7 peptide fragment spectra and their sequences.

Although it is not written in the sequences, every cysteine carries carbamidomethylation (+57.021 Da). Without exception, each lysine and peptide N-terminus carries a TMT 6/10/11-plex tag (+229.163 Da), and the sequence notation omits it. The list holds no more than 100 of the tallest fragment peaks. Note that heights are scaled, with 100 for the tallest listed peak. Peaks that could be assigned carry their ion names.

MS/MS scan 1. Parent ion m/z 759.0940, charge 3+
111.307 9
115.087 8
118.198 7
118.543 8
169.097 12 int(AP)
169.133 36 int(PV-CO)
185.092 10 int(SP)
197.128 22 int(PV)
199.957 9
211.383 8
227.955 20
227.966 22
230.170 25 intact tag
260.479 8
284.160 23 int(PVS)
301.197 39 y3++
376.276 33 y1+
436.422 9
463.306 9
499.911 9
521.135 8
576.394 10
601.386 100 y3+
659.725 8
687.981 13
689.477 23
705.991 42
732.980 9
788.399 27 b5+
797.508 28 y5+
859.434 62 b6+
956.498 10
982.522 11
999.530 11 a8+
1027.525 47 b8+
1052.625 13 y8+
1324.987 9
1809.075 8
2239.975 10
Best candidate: VENSEAPAPVSPAPVPQK - 90%
Bonds covered: 7 of 17 | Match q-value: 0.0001 | Species: Drosophila melanogaster

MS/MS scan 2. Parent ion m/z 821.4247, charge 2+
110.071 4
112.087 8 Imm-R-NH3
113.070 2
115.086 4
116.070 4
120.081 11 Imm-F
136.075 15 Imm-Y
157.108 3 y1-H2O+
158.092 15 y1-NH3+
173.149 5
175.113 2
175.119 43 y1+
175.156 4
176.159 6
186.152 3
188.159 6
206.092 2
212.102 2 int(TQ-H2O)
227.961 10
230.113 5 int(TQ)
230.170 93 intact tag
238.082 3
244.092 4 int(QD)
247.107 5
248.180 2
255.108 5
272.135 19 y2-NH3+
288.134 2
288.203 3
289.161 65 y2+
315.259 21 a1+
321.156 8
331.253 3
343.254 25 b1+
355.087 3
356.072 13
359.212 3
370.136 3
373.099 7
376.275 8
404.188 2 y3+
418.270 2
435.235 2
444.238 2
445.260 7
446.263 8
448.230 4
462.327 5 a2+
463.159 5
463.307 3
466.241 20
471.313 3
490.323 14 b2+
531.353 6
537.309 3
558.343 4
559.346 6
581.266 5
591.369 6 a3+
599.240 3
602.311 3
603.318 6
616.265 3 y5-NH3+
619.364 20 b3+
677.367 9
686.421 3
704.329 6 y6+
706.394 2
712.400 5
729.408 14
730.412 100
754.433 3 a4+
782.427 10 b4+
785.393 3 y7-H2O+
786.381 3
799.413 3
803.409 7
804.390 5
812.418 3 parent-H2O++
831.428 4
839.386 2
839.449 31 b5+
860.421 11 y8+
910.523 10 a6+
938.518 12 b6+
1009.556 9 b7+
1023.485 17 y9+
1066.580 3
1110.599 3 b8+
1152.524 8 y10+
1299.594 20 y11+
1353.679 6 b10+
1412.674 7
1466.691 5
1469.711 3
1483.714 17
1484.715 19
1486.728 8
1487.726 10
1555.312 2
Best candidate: LFEYGVATQDNR - 99%
Bonds covered: 11 of 11 | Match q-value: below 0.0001

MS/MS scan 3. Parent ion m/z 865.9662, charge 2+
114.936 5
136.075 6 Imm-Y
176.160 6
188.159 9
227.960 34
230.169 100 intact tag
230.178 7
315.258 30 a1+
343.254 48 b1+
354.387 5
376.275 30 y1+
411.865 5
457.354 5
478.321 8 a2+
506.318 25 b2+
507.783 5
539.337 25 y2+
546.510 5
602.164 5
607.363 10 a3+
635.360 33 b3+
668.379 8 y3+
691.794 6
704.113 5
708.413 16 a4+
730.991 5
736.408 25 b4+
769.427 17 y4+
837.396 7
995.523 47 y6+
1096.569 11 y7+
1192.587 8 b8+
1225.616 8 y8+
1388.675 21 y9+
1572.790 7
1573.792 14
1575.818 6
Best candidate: IYETPETEYK - 99%
Bonds covered: 8 of 9 | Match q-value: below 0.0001

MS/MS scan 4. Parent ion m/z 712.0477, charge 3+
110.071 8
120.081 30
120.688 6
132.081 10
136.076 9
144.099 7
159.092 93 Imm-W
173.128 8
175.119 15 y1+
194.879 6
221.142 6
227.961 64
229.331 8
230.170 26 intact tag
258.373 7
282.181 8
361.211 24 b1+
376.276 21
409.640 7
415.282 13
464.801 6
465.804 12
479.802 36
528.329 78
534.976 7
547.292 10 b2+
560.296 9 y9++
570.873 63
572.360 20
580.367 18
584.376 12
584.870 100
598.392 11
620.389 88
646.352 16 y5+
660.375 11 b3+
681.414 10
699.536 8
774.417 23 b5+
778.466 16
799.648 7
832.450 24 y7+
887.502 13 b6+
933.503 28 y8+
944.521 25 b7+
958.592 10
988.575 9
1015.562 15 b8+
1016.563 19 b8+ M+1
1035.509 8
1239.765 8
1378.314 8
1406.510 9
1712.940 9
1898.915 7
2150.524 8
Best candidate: MWIGGLGAWTSVTQLER - 99%
Bonds covered: 11 of 16 | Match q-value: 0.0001 | Species: Drosophila melanogaster

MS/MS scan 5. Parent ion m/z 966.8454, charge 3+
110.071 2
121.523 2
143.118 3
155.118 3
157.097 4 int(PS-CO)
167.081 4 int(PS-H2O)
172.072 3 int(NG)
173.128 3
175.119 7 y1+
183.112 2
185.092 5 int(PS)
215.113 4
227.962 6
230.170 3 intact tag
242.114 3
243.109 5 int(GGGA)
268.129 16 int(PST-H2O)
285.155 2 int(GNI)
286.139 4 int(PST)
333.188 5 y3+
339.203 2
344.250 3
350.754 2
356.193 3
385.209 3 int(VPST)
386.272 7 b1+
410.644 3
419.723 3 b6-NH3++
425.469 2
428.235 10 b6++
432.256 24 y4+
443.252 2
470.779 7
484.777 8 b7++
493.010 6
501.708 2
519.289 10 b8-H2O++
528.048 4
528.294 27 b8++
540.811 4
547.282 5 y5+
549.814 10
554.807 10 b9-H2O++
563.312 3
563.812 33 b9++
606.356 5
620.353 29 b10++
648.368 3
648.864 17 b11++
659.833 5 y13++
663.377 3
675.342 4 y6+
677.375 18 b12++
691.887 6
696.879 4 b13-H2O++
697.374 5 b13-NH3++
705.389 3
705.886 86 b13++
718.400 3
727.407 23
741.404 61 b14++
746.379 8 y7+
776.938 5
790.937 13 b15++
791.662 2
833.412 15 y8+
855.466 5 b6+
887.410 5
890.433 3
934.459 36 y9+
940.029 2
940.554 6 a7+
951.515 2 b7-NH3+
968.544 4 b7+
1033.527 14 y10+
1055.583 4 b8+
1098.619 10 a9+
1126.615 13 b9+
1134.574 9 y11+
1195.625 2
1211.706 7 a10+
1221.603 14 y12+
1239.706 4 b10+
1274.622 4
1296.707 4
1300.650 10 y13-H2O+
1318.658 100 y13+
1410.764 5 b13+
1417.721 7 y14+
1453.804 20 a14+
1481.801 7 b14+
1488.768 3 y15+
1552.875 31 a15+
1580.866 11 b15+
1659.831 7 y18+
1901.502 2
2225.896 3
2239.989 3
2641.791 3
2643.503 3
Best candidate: RPSNGNISALGGGAVPSTVTSAQDVASR - 99%
Bonds covered: 22 of 27 | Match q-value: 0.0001 | Species: Drosophila melanogaster

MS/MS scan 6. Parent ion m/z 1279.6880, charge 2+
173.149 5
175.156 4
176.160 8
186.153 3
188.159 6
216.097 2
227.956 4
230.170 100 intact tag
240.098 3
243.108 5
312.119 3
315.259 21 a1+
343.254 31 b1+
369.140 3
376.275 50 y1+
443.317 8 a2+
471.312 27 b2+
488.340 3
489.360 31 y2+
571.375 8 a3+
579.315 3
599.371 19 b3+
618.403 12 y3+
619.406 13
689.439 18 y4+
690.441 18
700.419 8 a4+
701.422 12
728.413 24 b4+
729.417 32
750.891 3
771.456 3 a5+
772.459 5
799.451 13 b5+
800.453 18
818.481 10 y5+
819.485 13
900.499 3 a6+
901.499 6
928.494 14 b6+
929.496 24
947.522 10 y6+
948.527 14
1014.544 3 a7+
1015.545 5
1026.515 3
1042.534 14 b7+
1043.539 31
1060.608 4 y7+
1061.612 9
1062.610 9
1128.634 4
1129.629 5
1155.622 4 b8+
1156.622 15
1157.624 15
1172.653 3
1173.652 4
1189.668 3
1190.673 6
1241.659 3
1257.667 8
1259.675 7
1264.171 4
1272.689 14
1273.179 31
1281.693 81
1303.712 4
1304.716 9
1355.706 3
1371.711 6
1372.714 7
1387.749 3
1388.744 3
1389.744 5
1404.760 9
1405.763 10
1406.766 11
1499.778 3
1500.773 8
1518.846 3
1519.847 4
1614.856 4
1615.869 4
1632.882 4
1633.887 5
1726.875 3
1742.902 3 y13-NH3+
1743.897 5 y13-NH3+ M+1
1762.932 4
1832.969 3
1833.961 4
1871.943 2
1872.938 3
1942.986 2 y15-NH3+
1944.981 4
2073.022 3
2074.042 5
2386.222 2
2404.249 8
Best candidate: LQQEAENITNQLEEAELK - 99%
Bonds covered: 15 of 17 | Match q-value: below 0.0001

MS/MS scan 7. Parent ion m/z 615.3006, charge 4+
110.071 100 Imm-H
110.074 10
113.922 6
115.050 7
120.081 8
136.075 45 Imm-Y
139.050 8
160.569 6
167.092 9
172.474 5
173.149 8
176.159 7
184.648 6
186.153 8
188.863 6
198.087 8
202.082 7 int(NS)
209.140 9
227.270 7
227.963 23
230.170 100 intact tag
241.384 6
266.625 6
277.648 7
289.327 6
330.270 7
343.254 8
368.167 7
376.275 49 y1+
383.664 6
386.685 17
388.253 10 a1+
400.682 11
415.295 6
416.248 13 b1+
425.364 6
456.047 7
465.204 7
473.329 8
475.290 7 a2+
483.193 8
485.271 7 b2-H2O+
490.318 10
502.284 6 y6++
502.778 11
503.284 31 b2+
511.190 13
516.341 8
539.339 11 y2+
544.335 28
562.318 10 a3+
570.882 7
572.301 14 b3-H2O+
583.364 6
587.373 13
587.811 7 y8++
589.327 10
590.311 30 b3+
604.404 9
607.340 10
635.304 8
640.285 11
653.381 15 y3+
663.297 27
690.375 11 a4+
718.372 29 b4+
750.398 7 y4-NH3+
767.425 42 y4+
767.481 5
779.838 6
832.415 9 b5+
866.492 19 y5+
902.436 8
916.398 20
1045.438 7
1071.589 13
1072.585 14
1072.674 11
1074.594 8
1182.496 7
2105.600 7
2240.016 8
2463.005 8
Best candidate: WSSQNSYDSNGHVNNYK - 99%
Bonds covered: 12 of 16 | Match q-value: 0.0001 | Species: Drosophila melanogaster

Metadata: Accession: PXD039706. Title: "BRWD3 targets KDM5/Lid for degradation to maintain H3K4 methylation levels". Organism: Drosophila melanogaster. Sample details: material: embryos; time: 18-24 h after egg laying; extract: anti-HA immunoprecipitation; mixed conditions: BRWD3-HA IP and Oregon-R control IP, 3 replicates each. Proteins were digested with trypsin. The measurements used Orbitrap Fusion as the mass spectrometer and HCD for fragmentation.